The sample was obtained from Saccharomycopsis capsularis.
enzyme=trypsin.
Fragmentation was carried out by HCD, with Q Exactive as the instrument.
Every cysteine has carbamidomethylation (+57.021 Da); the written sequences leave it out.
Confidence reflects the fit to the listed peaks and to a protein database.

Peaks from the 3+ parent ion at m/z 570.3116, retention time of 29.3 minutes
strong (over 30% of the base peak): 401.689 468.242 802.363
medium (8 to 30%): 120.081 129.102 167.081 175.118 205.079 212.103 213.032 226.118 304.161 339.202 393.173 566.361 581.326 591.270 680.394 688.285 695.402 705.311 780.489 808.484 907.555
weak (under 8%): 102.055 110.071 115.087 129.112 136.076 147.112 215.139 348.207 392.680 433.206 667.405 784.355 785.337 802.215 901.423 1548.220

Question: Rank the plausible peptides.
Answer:
- KVPQLEIVPNSAEER: 99%

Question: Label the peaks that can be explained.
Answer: 102.055 [immonium E]; 129.112 [immonium R]; 175.118 [y(1)]; 212.103 [int PN]; 226.118 [int PQ]; 304.161 [y(2)]; 339.202 [b(6)-H2O++]; 348.207 [b(6)++]; 392.680 [y(7)-H2O++]; 393.173 [y(7)-NH3++]; 401.689 [y(7)++]; 433.206 [y(3)]; 468.242 [int PQLE]; 566.361 [b(5)]; 581.326 [int PQLEI]; 591.270 [y(5)]; 667.405 [a(6)]; 680.394 [int PQLEIV]; 688.285 [y(6)-NH3]; 695.402 [b(6)]; 705.311 [y(6)]; 780.489 [a(7)]; 784.355 [y(7)-H2O]; 785.337 [y(7)-NH3]; 802.363 [y(7)]; 808.484 [b(7)]; 901.423 [y(8)]; 907.555 [b(8)]

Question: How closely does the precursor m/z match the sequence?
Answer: Calculated m/z 570.3125 implies an error of -1.5 ppm.

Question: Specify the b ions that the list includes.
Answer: b5, b6, b7 and b8.